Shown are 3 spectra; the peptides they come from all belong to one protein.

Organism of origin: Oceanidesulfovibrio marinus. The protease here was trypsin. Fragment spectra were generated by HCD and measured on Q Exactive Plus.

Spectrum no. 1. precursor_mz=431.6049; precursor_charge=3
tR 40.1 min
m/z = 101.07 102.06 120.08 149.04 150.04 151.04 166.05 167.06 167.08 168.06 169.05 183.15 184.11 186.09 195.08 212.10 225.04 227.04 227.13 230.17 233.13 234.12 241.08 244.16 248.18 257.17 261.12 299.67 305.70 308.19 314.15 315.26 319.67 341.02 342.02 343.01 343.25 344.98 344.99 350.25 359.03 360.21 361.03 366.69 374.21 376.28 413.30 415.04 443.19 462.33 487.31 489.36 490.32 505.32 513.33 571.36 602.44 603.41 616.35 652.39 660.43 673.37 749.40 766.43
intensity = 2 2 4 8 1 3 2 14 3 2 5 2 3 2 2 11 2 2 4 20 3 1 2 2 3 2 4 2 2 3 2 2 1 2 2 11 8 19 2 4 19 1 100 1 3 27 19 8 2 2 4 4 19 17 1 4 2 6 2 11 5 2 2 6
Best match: [TMT6plex]-LFLGQEK[TMT6plex]
Match confidence: 0.99
Fragment ions:
376.28  y1
505.32  y2
343.25  b1
490.32  b2
603.41  b3
660.43  b4
487.31  y2-H2O
244.16  y2-H2O(2+)
616.35  y3-NH3
308.19  y3-H2O(2+)
673.37  y4-NH3
315.26  a1
462.33  a2
101.07  Q immonium
102.06  E immonium
120.08  F immonium
230.17  whole tag

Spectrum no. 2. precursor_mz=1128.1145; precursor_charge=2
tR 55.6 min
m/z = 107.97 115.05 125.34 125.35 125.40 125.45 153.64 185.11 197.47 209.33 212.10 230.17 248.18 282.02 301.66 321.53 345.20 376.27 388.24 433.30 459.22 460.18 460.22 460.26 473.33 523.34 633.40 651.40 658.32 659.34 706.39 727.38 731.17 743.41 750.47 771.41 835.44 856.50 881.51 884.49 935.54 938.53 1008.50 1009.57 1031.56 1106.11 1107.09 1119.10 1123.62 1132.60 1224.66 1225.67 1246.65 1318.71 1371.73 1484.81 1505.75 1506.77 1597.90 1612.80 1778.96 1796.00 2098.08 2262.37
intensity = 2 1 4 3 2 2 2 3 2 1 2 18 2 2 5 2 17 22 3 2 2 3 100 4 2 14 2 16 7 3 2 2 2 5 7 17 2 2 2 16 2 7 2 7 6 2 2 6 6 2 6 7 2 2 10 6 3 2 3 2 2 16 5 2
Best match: [TMT6plex]-DDPTLLFTNAGMVQFK[TMT6plex]
Match confidence: 0.99
Fragment ions:
376.27  y1
523.34  y2
651.40  y3
750.47  y4
881.51  y5
938.53  y6
1009.57  y7
1123.62  y8
1224.66  y9
1371.73  y10
1484.81  y11
1597.90  y12
1796.00  y14
345.20  b1
460.22  b2
658.32  b4
771.41  b5
884.49  b6
1031.56  b7
1132.60  b8
1246.65  b9
1505.75  b12
1778.96  y14-NH3
743.41  a5
856.50  a6
1119.10  prec-H2O(2+)
230.17  whole tag
1225.67  y9 iso1

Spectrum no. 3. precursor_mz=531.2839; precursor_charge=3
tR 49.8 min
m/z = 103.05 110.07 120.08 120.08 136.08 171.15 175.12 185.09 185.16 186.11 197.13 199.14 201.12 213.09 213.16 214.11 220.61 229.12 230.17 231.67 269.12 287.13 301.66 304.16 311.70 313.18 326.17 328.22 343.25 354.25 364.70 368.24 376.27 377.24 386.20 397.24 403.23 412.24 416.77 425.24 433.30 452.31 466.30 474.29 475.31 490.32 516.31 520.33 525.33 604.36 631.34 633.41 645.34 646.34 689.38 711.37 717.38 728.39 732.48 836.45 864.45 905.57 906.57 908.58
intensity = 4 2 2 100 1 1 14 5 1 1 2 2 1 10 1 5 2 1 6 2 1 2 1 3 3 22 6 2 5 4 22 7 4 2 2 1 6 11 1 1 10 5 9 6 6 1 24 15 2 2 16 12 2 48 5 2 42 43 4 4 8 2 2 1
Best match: [TMT6plex]-LMGDAFPDLVER
Match confidence: 0.99
Fragment ions:
175.12  y1
304.16  y2
403.23  y3
516.31  y4
631.34  y5
728.39  y6
364.70  y6(2+)
343.25  b1
474.29  b2
646.34  b4
717.38  b5
864.45  b6
287.13  y2-NH3
386.20  y3-NH3
711.37  y6-NH3
689.38  a5
836.45  a6
185.09  int(PD-CO)
185.16  int(LV-CO)
201.12  int(DL-CO)
213.09  int(PD)
213.16  int(LV)
229.12  int(DL)
326.17  int(PDL)
425.24  int(PDLV)
120.08  F immonium
230.17  whole tag

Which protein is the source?
Alanine--tRNA ligase (alaS, A0ABX6NMT4).

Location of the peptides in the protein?
DDPTLLFTNAGMVQFK (34-49), LFLGQEK (51-57), LMGDAFPDLVER (338-349).

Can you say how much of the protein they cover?
4% (35 of 885 residues).